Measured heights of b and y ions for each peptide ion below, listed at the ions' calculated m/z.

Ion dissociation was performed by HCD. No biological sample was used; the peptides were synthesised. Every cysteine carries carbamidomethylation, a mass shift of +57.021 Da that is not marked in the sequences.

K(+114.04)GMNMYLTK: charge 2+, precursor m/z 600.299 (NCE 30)
147.113 | 55 "y1+"
248.160 | 88 "y2+"
300.167 | 15 "b2+"
361.245 | 38 "y3+"
431.207 | 21 "b3+"
524.308 | 34 "y4+"
527.246 | 5 "b8++"
545.250 | 9 "b4+"
655.348 | 23 "y5+"
676.291 | 25 "b5+"
769.391 | 37 "y6+"
839.354 | 35 "b6+"
900.432 | 57 "y7+"
952.438 | 31 "b7+"
957.453 | 100 "y8+"
1053.486 | 11 "b8+"

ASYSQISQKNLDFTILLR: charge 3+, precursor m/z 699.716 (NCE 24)
159.076 | 13 "b2+"
175.119 | 7 "y1+"
288.203 | 11 "y2+"
308.213 | 2 "y5++"
322.140 | 4 "b3+"
381.747 | 9 "y6++"
401.287 | 24 "y3+"
409.172 | 8 "b4+"
495.803 | 2 "y8++"
497.254 | 5 "b9++"
514.371 | 32 "y4+"
537.230 | 12 "b5+"
554.275 | 42 "b10++"
610.817 | 32 "b11++"
615.419 | 44 "y5+"
616.872 | 12 "y10++"
650.314 | 19 "b6+"
668.331 | 34 "b12++"
680.901 | 5 "y11++"
724.417 | 57 "y12++"
737.346 | 3 "b7+"
741.865 | 8 "b13++"
762.487 | 56 "y6+"
780.959 | 39 "y13++"
792.389 | 7 "b14++"
844.988 | 17 "y14++"
848.931 | 2 "b15++"
865.405 | 5 "b8+"
877.514 | 100 "y7+"
888.504 | 62 "y15++"
962.015 | 7 "b17++"
970.036 | 29 "y16++"
990.598 | 12 "y8+"
993.500 | 8 "b9+"
1013.552 | 8 "y17++"
1104.641 | 8 "y9+"
1107.543 | 15 "b10+"
1220.627 | 2 "b11+"
1335.654 | 4 "b12+"

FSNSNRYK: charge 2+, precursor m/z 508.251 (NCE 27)
147.113 | 22 "y1+"
235.108 | 34 "b2+"
391.201 | 50 "y6++"
434.717 | 100 "y7++"
580.320 | 8 "y4+"
667.352 | 42 "y5+"
706.327 | 5 "b6+"
781.395 | 75 "y6+"
868.427 | 48 "y7+"
869.390 | 29 "b7+"

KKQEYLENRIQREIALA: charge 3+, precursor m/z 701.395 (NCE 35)
129.102 | 61 "b2++"
203.139 | 7 "y2+"
257.197 | 11 "b2+"
385.256 | 3 "b3+"
592.349 | 29 "y10++"
656.870 | 4 "y11++"
672.404 | 3 "y6+"
677.362 | 1 "b5+"
713.412 | 8 "y12++"
715.891 | 1 "b11++"
790.446 | 1 "b6+"
794.944 | 33 "y13++"
800.462 | 4 "y7+"
858.463 | 1 "b13++"
859.465 | 41 "y14++"
913.547 | 5 "y8+"
919.488 | 1 "b7+"
923.495 | 100 "y15++"
950.524 | 1 "b15++"
987.542 | 47 "y16++"
1033.531 | 3 "b8+"

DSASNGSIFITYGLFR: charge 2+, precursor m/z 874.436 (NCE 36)
175.119 | 19 "y1+"
203.066 | 15 "b2+"
274.103 | 7 "b3+"
322.187 | 11 "y2+"
361.135 | 6 "b4+"
435.271 | 2 "y3+"
492.293 | 24 "y4+"
532.200 | 2 "b6+"
655.356 | 23 "y5+"
756.404 | 58 "y6+"
869.488 | 44 "y7+"
1016.556 | 100 "y8+"
1129.641 | 36 "y9+"
1216.672 | 20 "y10+"
1273.694 | 30 "y11+"
1387.737 | 14 "y12+"
1474.769 | 7 "y13+"

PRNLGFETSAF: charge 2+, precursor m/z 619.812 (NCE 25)
166.086 | 100 "y1+"
237.123 | 67 "y2+"
254.161 | 7 "b2+"
324.155 | 16 "y3+"
343.193 | 6 "b6++"
368.204 | 6 "b3+"
407.714 | 33 "b7++"
425.203 | 15 "y4+"
458.238 | 49 "b8++"
481.288 | 18 "b4+"
501.754 | 61 "b9++"
537.272 | 51 "b10++"
538.310 | 16 "b5+"
554.246 | 7 "y5+"
685.378 | 37 "b6+"
758.336 | 1 "y7+"
814.421 | 76 "b7+"
915.468 | 37 "b8+"
1002.500 | 45 "b9+"
1073.537 | 57 "b10+"

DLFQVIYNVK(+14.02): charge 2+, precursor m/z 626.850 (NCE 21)
161.128 | 7 "y1+"
229.118 | 40 "b2+"
260.197 | 4 "y2+"
374.240 | 12 "y3+"
376.187 | 32 "b3+"
439.261 | 13 "y7++"
504.245 | 30 "b4+"
512.795 | 100 "y8++"
537.303 | 43 "y4+"
569.337 | 3 "y9++"
603.314 | 47 "b5+"
650.387 | 94 "y5+"
716.398 | 16 "b6+"
749.456 | 85 "y6+"
877.514 | 65 "y7+"
879.461 | 5 "b7+"
993.504 | 2 "b8+"
1024.583 | 25 "y8+"
1092.572 | 5 "b9+"

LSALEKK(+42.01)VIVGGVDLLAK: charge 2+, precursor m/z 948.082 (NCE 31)
147.113 | 13 "y1+"
201.123 | 12 "b2+"
218.150 | 46 "y2+"
272.160 | 23 "b3+"
331.234 | 17 "y3+"
444.318 | 21 "y4+"
514.287 | 17 "b5+"
642.382 | 13 "b6+"
691.443 | 20 "y13++"
715.435 | 18 "y7+"
726.427 | 53 "b14++"
772.456 | 99 "y8+"
812.488 | 74 "b7+"
848.024 | 18 "y16++"
871.525 | 76 "y9+"
911.556 | 69 "b8+"
984.609 | 100 "y10+"
1024.640 | 46 "b9+"
1083.677 | 86 "y11+"
1123.708 | 50 "b10+"
1253.783 | 60 "y12+"
1381.878 | 20 "y13+"
1451.847 | 17 "b14+"
1510.920 | 18 "y14+"

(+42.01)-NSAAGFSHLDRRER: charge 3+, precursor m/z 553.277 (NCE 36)
175.119 | 100 "y1+"
244.093 | 55 "b2+"
304.162 | 10 "y2+"
308.686 | 22 "y4++"
315.130 | 22 "b3+"
386.167 | 5 "b4+"
422.741 | 2 "y6++"
460.263 | 10 "y3+"
491.270 | 4 "y7++"
534.786 | 11 "y8++"
608.321 | 10 "y9++"
616.364 | 16 "y4+"
636.831 | 43 "y10++"
672.350 | 55 "y11++"
707.869 | 13 "y12++"
731.391 | 1 "y5+"
751.385 | 12 "y13++"

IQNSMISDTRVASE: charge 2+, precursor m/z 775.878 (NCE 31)
148.060 | 29 "y1+"
235.092 | 24 "y2+"
242.150 | 71 "b2+"
306.130 | 23 "y3+"
356.193 | 100 "b3+"
405.198 | 19 "y4+"
443.225 | 33 "b4+"
561.299 | 11 "y5+"
573.782 | 2 "b10++"
574.265 | 43 "b5+"
623.316 | 2 "b11++"
662.347 | 61 "y6+"
687.349 | 9 "b6+"
719.336 | 4 "y13++"
777.374 | 16 "y7+"
864.406 | 92 "y8+"
977.490 | 75 "y9+"
1108.530 | 35 "y10+"
1146.557 | 3 "b10+"
1195.562 | 36 "y11+"
1245.626 | 2 "b11+"
1309.605 | 100 "y12+"
1316.663 | 4 "b12+"
1437.664 | 3 "y13+"